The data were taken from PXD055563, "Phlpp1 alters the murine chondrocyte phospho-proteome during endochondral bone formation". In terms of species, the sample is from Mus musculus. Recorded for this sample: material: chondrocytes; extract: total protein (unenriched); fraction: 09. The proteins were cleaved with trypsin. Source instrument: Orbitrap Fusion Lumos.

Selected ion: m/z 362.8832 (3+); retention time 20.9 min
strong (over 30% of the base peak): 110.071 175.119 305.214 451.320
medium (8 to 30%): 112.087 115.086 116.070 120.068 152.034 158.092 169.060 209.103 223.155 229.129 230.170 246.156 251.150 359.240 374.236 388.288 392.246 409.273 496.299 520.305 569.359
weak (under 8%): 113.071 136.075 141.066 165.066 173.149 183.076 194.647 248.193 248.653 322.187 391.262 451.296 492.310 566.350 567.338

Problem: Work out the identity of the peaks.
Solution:
175.119,y1 +R
246.156,y2 +A
359.240,y3 +L
496.299,y4 +H
248.653,y4^2
567.338,y5 +A
392.246,b1 +(tmtpro)-S
520.305,b2 +Q
158.092,y1-17
229.129,y2-17
492.310,a2
209.103,AH internal
223.155,HL-28 internal
251.150,HL internal
322.187,AHL internal
110.071,immonium H
112.087,immonium R-17
305.214,tag ion

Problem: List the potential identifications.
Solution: (tmtpro)-SQAHLAR (99%)